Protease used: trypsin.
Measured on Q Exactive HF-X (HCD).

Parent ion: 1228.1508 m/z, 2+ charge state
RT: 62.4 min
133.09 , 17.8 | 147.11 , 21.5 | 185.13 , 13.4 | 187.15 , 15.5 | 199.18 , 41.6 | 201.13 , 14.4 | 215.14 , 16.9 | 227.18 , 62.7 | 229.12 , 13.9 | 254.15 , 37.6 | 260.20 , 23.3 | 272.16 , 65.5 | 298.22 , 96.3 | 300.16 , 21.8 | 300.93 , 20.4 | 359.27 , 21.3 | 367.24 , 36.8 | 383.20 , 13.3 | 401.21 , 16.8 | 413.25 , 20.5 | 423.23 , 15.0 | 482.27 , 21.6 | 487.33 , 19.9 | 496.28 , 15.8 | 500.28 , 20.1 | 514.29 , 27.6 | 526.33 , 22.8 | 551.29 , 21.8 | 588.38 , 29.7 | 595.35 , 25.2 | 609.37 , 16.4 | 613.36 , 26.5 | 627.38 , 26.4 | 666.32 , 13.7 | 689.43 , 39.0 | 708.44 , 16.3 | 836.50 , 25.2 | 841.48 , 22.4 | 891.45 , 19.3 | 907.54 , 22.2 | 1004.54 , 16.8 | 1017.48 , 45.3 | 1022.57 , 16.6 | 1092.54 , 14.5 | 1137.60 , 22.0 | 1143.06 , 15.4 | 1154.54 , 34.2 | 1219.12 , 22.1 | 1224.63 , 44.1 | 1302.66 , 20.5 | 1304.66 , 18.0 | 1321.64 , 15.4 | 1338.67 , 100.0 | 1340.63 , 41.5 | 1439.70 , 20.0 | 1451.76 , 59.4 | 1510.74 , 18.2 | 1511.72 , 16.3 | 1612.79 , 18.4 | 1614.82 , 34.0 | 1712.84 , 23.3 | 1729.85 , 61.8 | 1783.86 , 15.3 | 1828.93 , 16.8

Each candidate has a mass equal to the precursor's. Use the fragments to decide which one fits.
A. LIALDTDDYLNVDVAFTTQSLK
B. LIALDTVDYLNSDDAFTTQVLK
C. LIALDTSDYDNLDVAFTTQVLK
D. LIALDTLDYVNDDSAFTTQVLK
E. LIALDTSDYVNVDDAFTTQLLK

B fits best. Looking at matched b and y ions, we get 7 for A, 22 for B, 13 for C, 15 for D and 8 for E.

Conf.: 99%
Matched peaks: 1338.67 -> y12; 298.22 -> b3; 227.18 -> b2; 1729.85 -> y15; 1451.76 -> y13; 1224.63 -> y11; 199.18 -> a2; 689.43 -> y6; 1614.82 -> y14; 588.38 -> y5; 627.38 -> b6; 836.50 -> y7; 260.20 -> y2; 526.33 -> b5; 841.48 -> b8; 907.54 -> y8; 1137.60 -> y10; 300.16 -> internal ALD; 147.11 -> y1; 359.27 -> y3; 413.25 -> internal IALD; 487.33 -> y4; 1004.54 -> b9; 1828.93 -> y16; 401.21 -> internal ALDT; 1022.57 -> y9; 609.37 -> b6-H2O; 708.44 -> b7-H2O; 1321.64 -> y12-NH3; 201.13 -> internal TV; 229.12 -> internal LD; 185.13 -> internal IA